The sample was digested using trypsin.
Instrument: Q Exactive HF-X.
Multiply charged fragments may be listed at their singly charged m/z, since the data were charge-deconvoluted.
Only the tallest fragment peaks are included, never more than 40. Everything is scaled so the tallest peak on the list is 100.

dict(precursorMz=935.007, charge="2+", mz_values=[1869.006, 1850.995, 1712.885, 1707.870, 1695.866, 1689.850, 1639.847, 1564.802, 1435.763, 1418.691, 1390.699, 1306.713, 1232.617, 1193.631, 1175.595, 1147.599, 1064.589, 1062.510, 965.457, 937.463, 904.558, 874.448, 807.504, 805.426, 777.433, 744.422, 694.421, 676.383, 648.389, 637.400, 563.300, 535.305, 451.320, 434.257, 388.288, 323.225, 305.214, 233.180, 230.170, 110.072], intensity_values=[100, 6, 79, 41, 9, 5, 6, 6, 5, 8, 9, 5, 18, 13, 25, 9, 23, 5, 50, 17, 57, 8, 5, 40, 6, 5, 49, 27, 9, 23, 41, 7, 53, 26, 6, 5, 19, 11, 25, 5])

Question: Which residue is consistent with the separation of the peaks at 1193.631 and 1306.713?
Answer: The spacing of 113.082 matches leucine or isoleucine (L/I), whose residue mass is 113.084.

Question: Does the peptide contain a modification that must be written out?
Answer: Yes, the peptide has a TMTpro tag on the N-terminus, carbamidomethylation on C5 and a TMTpro tag on K10.

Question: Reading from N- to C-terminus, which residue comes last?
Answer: It is lysine (K).

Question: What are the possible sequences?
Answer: [+304.2071]-EEIEC[+57.0215]PLGWK[+304.2071]
Assignment confidence: 99%

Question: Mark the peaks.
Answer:
* 451.320 = y1
* 637.400 = y2
* 694.421 = y3
* 807.504 = y4
* 904.558 = y5
* 1064.589 = y6
* 1193.631 = y7
* 1306.713 = y8
* 1435.763 = y9
* 434.257 = b1
* 563.300 = b2
* 676.383 = b3
* 805.426 = b4
* 965.457 = b5
* 1062.510 = b6
* 1175.595 = b7
* 1232.617 = b8
* 1418.691 = b9
* 535.305 = a2
* 648.389 = a3
* 777.433 = a4
* 937.463 = a5
* 1147.599 = a7
* 1390.699 = a9
* 1869.006 = p
* 305.214 = whole tag

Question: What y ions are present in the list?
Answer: y1, y2, y3, y4, y5, y6, y7, y8 and y9.

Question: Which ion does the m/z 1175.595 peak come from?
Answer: What appears at m/z 1175.595 is b7, namely the first 7 residues (EEIECPL), charge 1+.

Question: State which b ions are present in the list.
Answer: b1, b2, b3, b4, b5, b6, b7, b8 and b9.